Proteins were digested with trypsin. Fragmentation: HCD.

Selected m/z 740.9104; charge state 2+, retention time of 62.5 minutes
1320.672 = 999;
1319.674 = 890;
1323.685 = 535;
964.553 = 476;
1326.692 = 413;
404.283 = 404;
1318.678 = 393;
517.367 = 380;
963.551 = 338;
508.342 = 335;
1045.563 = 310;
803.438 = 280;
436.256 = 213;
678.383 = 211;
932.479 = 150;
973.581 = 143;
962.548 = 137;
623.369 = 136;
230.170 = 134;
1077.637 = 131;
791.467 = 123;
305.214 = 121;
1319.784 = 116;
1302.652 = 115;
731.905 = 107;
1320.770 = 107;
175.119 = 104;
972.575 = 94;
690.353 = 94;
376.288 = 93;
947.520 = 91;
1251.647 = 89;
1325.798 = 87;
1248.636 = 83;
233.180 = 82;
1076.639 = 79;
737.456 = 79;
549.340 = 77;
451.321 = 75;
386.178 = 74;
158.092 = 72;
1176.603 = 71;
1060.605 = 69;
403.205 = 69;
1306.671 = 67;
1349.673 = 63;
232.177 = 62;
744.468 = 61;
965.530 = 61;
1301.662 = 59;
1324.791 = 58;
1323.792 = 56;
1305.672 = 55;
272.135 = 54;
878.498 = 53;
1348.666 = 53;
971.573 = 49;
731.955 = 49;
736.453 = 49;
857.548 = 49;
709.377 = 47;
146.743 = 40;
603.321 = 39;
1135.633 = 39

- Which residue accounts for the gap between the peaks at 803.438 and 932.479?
  A difference of 129.041 is observed; it matches glutamate (E), residue mass 129.043.

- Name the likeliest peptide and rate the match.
  (+304.21)-MLELSSIGGGGR, 99%

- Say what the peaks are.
  158.09 y1-NH3+; 175.12 y1+; 272.14 y3-NH3+; 305.21 tag ion; 386.18 y5-NH3+; 403.21 y5+; 436.26 b1+; 549.34 b2+; 603.32 y7+; 678.38 b3+; 690.35 y8+; 731.91 precursor-H2O++; 791.47 b4+; 803.44 y9+; 878.50 b5+; 932.48 y10+; 947.52 b6-H2O+; 965.53 b6+; 1045.56 y11+; 1060.61 b7-H2O+; 1135.63 b8+

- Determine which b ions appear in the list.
  b1, b2, b3, b4, b5, b6 and b8.